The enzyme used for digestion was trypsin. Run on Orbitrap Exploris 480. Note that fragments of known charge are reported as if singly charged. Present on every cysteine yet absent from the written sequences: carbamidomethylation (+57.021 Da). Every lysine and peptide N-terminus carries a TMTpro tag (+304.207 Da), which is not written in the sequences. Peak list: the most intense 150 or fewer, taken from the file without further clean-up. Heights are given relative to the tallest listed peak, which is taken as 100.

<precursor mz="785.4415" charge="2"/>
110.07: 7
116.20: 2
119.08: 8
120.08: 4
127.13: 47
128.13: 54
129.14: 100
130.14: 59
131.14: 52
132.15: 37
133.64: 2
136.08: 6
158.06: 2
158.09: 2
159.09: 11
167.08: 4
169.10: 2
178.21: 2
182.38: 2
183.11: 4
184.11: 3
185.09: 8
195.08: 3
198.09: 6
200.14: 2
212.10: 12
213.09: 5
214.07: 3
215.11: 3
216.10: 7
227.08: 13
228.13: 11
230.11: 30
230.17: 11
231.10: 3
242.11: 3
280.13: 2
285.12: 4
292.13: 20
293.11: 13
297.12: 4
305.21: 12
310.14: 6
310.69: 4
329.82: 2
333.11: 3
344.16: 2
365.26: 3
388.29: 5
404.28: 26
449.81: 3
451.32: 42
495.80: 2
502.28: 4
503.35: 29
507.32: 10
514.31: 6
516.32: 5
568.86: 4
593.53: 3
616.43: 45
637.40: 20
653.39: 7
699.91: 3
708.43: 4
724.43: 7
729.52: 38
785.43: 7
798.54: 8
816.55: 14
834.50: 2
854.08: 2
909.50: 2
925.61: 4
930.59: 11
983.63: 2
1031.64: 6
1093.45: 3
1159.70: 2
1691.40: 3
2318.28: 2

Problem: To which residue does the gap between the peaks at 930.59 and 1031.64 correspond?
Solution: The separation is 101.05, consistent with threonine (T) at residue mass 101.05.

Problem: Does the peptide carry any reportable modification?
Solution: No.

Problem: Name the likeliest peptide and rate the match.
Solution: VVLLSNTQTQY
ID confidence: firm, 99%

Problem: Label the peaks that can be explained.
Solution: reporter at 127.13, reporter at 128.13, reporter at 129.14, reporter at 130.14, reporter at 131.14, reporter at 132.15, immonium Y at 136.08, y2-H2O at 292.13, y2-NH3 at 293.11, tag ion at 305.21, y2 at 310.14, internal NTQ at 344.16, b1 at 404.28, b2 at 503.35, b3 at 616.43, b4 at 729.52, b5-H2O at 798.54, b5 at 816.55, b6 at 930.59, b7 at 1031.64, b8 at 1159.70

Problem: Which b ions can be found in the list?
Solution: b1, b2, b3, b4, b5, b6, b7 and b8.

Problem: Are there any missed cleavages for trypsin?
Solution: None were missed.

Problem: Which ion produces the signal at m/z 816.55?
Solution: Peak m/z 816.55 -> b5: the first 5 residues (VVLLS), charge 1+.

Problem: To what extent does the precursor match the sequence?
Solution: Theoretical m/z 785.4440; mass error -3.2 ppm.